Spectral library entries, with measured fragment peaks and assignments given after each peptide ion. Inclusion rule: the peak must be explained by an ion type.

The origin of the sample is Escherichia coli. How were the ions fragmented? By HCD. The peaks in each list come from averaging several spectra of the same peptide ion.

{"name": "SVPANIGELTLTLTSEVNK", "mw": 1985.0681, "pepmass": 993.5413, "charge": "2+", "data": [[1404.757, 26, "y13"], [1347.742, 5, "y12"], [1218.698, 10, "y11"], [1105.613, 17, "y10"], [1004.565, 10, "y9"], [891.481, 19, "y8"], [790.431, 11, "y7"], [677.347, 18, "y6"], [582.286, 10, "int PANIGE"], [576.300, 14, "y5"], [489.267, 6, "y4"], [452.215, 4, "b5-NH3"], [396.224, 21, "int PANI"], [360.225, 10, "y3"], [316.187, 5, "int TLT"], [298.177, 5, "int TLT-H2O"], [283.140, 100, "int PAN"], [261.156, 22, "y2"], [244.129, 6, "y2-NH3"], [187.108, 7, "b2"], [169.097, 37, "b2-H2O"], [159.113, 20, "a2"], [147.113, 11, "y1"], [130.086, 6, "y1-NH3"], [129.102, 24, "y1-H2O"], [102.055, 4, "imm. E"]]}
Conf.: 99%

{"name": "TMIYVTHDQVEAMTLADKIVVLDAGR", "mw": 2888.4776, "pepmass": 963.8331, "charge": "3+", "data": [[1701.924, 17, "y16"], [1602.742, 13, "b14-H2O"], [1572.875, 15, "y15"], [1519.702, 16, "b13"], [1370.818, 34, "y13"], [1317.625, 23, "b11"], [1272.670, 29, "y23 2+"], [1269.764, 26, "y12"], [1191.141, 27, "y22 2+"], [1188.580, 23, "b10"], [1156.679, 64, "y11"], [1141.608, 66, "y21 2+"], [1091.078, 43, "y20 2+"], [1089.511, 19, "b9"], [1085.643, 54, "y10"], [1081.044, 15, "b19 2+"], [1022.548, 29, "y19 2+"], [970.614, 35, "y9"], [958.171, 16, "p-NH3 3+"], [886.479, 19, "y24 3+"], [848.781, 21, "y23 3+"], [842.516, 82, "y8"], [801.874, 13, "b14-H2O 2+"], [729.431, 100, "y7"], [694.833, 20, "b12 2+"], [659.315, 17, "b11 2+"], [630.362, 50, "y6"], [531.292, 29, "y5"], [509.246, 26, "b4"], [507.264, 30, "int MIYV"], [485.809, 19, "y9 2+"], [418.207, 19, "y4"], [346.182, 69, "b3"], [303.180, 92, "y3"], [244.131, 26, "int DK"], [233.097, 100, "b2"], [228.136, 14, "int QV"], [205.102, 45, "a2"]]}
Conf.: 99%

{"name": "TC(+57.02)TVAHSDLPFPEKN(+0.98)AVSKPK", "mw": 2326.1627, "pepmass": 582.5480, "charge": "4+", "data": [[1098.617, 17, "y10"], [985.448, 11, "b9"], [872.522, 13, "y8"], [744.428, 39, "y7"], [671.874, 7, "y12 2+"], [629.402, 21, "y6"], [558.364, 7, "y5"], [549.812, 21, "y10 2+"], [470.227, 8, "int PEKN(+0.98)"], [459.292, 11, "y4"], [411.161, 10, "int AHSD"], [372.260, 6, "y3"], [355.197, 17, "int PEK"], [340.123, 6, "int HSD"], [286.143, 6, "int N(+0.98)AV"], [262.085, 23, "b2"], [244.166, 57, "y2"], [234.091, 11, "a2"], [226.156, 20, "y2-H2O"], [147.113, 25, "y1"], [130.087, 11, "y1-NH3"], [129.103, 100, "y1-H2O"], [120.081, 20, "imm. F"]]}
Conf.: 99%